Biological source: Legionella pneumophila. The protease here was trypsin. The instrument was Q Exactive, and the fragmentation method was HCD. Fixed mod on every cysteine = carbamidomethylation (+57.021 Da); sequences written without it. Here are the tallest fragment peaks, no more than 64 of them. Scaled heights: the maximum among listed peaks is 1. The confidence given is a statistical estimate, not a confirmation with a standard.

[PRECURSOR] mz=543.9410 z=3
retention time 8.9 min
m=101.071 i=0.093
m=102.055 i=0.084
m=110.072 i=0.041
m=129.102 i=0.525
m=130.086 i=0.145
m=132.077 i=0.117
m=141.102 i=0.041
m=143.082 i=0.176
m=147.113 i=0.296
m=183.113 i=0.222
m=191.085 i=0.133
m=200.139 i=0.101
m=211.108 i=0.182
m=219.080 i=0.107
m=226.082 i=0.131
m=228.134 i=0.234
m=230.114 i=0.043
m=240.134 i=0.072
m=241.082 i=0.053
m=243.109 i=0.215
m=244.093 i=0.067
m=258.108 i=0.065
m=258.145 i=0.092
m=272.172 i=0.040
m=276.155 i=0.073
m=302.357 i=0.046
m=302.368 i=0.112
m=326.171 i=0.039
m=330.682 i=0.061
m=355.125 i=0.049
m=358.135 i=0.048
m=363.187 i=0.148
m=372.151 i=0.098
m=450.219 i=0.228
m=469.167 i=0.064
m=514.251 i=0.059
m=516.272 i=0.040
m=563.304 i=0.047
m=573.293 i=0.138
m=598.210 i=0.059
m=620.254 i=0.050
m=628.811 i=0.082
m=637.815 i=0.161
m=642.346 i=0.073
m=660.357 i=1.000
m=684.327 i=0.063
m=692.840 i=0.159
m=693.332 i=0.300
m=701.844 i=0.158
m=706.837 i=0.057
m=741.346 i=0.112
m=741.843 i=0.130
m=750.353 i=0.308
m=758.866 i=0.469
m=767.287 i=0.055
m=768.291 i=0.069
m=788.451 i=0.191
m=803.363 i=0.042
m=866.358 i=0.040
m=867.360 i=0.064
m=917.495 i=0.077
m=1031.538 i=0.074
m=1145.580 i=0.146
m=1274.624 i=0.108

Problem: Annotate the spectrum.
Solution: 101.071: imm. Q; 102.055: imm. E; 129.102: y1-H2O+; 130.086: y1-NH3+; 147.113: y1+; 200.139: a2+; 211.108: b2-NH3+; 226.082: int EN-H2O; 228.134: b2+; 230.114: int QE-CO; 243.109: int NQ; 244.093: int EN; 258.108: int QE; 258.145: y2-H2O+; 276.155: y2+; 330.682: y6++; 358.135: int ENN; 363.187: y3+; 372.151: int NQE; 450.219: y4+; 514.251: int PLSSE; 516.272: y9++; 563.304: y5+; 573.293: y10++; 628.811: y11-H2O++; 637.815: y11++; 642.346: y6-H2O+; 660.357: y6+; 692.840: y12-H2O++; 693.332: y12-NH3++; 701.844: y12++; 750.353: y13-NH3++; 758.866: y13++; 788.451: y7+; 917.495: y8+; 1031.538: y9+; 1145.580: y10+; 1274.624: y11+

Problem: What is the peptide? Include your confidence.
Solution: INQENNEKPLSSEK
Reliability: near certain, 99%

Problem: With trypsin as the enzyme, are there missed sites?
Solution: No site was missed.

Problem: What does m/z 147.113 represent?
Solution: m/z 147.113, ion y1+, the last residue (K), charge 1+.